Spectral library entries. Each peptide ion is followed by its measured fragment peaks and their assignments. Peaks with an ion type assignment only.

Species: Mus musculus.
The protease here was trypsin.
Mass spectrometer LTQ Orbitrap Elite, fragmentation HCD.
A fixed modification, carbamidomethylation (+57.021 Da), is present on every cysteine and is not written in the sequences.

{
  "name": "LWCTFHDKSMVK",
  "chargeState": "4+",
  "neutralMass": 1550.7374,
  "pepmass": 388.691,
  "peaks": [[120.08, 34, "imm F"], [129.10, 81, "y1-H2O"], [130.09, 42, "y1-NH3"], [133.04, 14, "imm C(cam)"], [147.11, 67, "y1"], [159.09, 100, "imm W"], [246.18, 22, "y2"], [272.18, 23, "a2"], [300.17, 7, "b2"], [377.22, 8, "y3"], [386.18, 6, "int. TFH"], [418.20, 9, "y10+++"], [422.72, 30, "y7++"], [464.25, 19, "y4"], [496.26, 22, "y8++"], [546.78, 24, "y9++"], [592.35, 12, "y5"], [617.79, 7, "y10-H2O++"], [618.28, 9, "y10-NH3++"], [626.79, 40, "y10++"], [707.38, 19, "y6"], [844.43, 12, "y7"]]
}
ID confidence: almost certain, 99%

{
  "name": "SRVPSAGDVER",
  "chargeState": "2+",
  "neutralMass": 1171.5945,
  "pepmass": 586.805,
  "peaks": [[157.10, 2, "int. PS-CO"], [158.09, 6, "y1-NH3"], [159.08, 1, "int. SA"], [169.13, 1, "int. VP-CO"], [175.12, 65, "y1"], [185.09, 6, "int. PS"], [197.13, 2, "int. VP"], [227.11, 64, "b2-NH3"], [244.14, 31, "b2"], [287.14, 9, "y2-NH3"], [304.16, 3, "y2"], [315.21, 8, "a3"], [326.18, 10, "b3-NH3"], [331.13, 2, "int. SAGD"], [343.21, 15, "b3"], [385.69, 5, "b8++"], [386.20, 4, "y3-NH3"], [403.23, 78, "y3"], [415.70, 24, "y8++"], [423.23, 2, "b4-NH3"], [428.18, 7, "int. PSAGD"], [435.23, 3, "b9++"], [465.24, 4, "y9++"], [518.26, 2, "y4"], [543.29, 4, "y10++"], [558.26, 1, "y5-NH3"], [575.28, 7, "y5"], [577.80, 15, "precursor-H2O++"], [598.33, 4, "b6"], [646.32, 7, "y6"], [655.35, 4, "b7"], [715.34, 2, "y7-H2O"], [733.35, 11, "y7"], [770.38, 100, "b8"], [812.39, 3, "y8-H2O"], [813.38, 2, "y8-NH3"], [830.40, 82, "y8"], [869.45, 11, "b9"], [911.46, 2, "y9-H2O"], [912.44, 2, "y9-NH3"], [929.47, 35, "y9"], [970.49, 12, "a10"], [998.49, 33, "b10"]]
}
ID confidence: almost certain, 99%